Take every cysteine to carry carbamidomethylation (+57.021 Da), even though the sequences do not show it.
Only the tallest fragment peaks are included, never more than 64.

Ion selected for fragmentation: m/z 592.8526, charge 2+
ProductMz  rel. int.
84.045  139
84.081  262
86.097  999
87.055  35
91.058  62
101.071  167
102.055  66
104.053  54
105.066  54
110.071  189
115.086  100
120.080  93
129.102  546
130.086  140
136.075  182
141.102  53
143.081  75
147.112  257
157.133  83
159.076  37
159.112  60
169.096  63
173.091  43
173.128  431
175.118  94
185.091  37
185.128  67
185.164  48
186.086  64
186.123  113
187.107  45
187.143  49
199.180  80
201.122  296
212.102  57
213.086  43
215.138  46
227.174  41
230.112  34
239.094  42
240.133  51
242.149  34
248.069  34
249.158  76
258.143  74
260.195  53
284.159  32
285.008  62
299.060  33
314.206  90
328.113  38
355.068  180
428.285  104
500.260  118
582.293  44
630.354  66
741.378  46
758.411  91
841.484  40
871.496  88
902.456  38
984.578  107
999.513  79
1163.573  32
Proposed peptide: TVLLQNQQLK
Posterior probability: 99%
Mods: none; Chemical formula: C52H93N15O16; Calculated mass: 1183.6925 Da; Bond coverage: 6 of 9; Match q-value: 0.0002; Source protein: Golgin A3 (GOLGA3, A0A671TGZ9); Precursor neutral mass: 1183.691 Da; Residues whose order the peaks leave open: T1-V2, N6-Q8
Marked peaks:
  147.112 y1
  260.195 y2
  630.354 y5
  758.411 y6
  871.496 y7
  984.578 y8
  201.122 b2
  314.206 b3
  129.102 y1-H2O
  130.086 y1-NH3
  741.378 y6-NH3
  173.128 a2
  84.045 immonium Q-NH3
  84.081 immonium K-NH3
  86.097 immonium L/I
  87.055 immonium N
  101.071 immonium Q

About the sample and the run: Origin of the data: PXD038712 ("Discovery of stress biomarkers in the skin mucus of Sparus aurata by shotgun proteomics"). The sample comes from Sparus aurata. Peptides were generated by digestion with trypsin. Instrument of acquisition: Q Exactive.